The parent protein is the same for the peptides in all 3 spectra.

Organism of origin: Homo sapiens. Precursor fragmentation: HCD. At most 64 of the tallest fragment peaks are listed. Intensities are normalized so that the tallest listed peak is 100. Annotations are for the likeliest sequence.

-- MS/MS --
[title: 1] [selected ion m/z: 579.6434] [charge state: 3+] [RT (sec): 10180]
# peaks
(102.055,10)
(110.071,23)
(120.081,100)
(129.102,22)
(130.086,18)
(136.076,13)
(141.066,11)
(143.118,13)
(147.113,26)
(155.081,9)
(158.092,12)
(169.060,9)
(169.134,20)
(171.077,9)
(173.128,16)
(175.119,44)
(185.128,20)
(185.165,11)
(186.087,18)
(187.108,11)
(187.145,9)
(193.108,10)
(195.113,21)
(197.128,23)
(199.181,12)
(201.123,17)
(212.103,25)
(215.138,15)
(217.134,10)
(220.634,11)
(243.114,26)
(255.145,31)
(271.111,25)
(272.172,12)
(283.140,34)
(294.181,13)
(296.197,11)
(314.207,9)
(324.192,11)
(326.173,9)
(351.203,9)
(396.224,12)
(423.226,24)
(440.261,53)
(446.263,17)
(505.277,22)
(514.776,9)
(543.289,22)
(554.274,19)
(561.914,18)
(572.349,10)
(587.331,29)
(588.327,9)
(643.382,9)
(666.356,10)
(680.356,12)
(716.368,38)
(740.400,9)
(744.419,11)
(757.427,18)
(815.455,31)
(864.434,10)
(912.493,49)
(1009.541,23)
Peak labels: 175.12 (y1) | 272.17 (y2) | 440.26 (y4) | 220.63 (y4++) | 587.33 (y5) | 716.37 (y6) | 912.49 (y8) | 1009.54 (y9) | 505.28 (y9++) | 186.09 (b2) | 283.14 (b3) | 169.06 (b2-NH3) | 158.09 (a2) | 255.15 (a3) | 169.13 (int PV-CO) | 185.13 (int AL) | 195.11 (int PP) | 197.13 (int PV) | 212.10 (int NP) | 294.18 (int PPV) | 326.17 (int PVE) | 396.22 (int PNAL) | 423.23 (int PPVE) | 543.29 (int PNALF) | 102.06 (immonium E) | 120.08 (immonium F)
Possible identities:
1) ANPNALFPPVEFPAPR, secure

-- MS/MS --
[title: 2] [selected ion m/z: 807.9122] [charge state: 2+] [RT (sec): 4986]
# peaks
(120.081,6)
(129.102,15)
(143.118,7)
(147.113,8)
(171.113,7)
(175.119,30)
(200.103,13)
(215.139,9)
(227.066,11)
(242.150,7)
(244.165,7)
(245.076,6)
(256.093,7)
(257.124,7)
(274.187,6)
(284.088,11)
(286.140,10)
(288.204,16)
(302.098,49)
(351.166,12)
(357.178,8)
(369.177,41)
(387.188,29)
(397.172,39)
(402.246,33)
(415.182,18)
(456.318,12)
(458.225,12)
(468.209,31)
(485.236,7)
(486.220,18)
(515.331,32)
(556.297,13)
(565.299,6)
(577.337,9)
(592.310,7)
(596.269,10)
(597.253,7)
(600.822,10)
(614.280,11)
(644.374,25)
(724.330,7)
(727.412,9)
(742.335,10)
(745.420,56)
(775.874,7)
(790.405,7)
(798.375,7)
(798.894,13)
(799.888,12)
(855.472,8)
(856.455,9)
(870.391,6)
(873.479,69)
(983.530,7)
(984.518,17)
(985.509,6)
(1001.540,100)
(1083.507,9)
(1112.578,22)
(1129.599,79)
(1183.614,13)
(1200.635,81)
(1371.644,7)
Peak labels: 175.12 (y1) | 288.20 (y2) | 402.25 (y3) | 515.33 (y4) | 644.37 (y5) | 745.42 (y6) | 873.48 (y7) | 1001.54 (y8) | 1129.60 (y9) | 565.30 (y9++) | 1200.64 (y10) | 600.82 (y10++) | 245.08 (b2) | 302.10 (b3) | 415.18 (b4) | 486.22 (b5) | 614.28 (b6) | 742.34 (b7) | 870.39 (b8) | 727.41 (y6-H2O) | 855.47 (y7-H2O) | 856.46 (y7-NH3) | 983.53 (y8-H2O) | 984.52 (y8-NH3) | 1112.58 (y9-NH3) | 556.30 (y9-H2O++) | 1183.61 (y10-NH3) | 592.31 (y10-NH3++) | 227.07 (b2-H2O) | 284.09 (b3-H2O) | 397.17 (b4-H2O) | 468.21 (b5-H2O) | 596.27 (b6-H2O) | 597.25 (b6-NH3) | 724.33 (b7-H2O) | 387.19 (a4) | 458.23 (a5) | 798.89 (precursor-H2O++) | 143.12 (int GL-CO) | 171.11 (int GL) | 200.10 (int AQ) | 242.15 (int GLA) | 257.12 (int QQ) | 286.14 (int DGL) | 357.18 (int Q[Deamidated]LN)
Possible identities:
1) EDGLAQQQTQ[Deamidated]LNLR, secure

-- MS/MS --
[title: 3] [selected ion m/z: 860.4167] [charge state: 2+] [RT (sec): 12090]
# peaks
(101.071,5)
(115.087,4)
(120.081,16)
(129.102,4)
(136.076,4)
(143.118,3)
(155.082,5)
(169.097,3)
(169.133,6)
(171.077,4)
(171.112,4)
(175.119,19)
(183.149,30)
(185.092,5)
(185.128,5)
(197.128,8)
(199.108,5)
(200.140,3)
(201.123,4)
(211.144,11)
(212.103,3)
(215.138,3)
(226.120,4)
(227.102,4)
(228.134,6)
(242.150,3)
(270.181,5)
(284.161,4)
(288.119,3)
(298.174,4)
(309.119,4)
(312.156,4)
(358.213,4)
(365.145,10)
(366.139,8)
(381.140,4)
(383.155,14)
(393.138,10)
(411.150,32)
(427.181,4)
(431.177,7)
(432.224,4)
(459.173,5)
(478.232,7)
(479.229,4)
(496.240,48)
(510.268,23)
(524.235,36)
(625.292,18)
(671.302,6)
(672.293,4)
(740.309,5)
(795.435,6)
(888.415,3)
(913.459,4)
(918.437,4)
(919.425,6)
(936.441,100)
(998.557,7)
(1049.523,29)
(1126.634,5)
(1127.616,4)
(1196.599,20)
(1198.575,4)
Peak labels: 175.12 (y1) | 510.27 (y4) | 625.29 (y5) | 936.44 (y8) | 1049.52 (y9) | 1196.60 (y10) | 411.15 (b4) | 524.24 (b5) | 671.30 (b6) | 918.44 (y8-H2O) | 393.14 (b4-H2O) | 383.16 (a4) | 496.24 (a5) | 169.13 (int PV-CO) | 183.15 (int PI-CO) | 185.09 (int SP) | 197.13 (int PV) | 211.14 (int PI) | 298.17 (int SPI) | 312.16 (int PVD) | 358.21 (int PIF) | 427.18 (int PVDD) | 431.18 (int VDDT) | 101.07 (immonium Q) | 120.08 (immonium F)
Possible identities:
1) [Gln->pyro-Glu]-QDSPIFLPVDDTSFR, secure

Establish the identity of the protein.
Fatty acid synthase (FASN, P49327).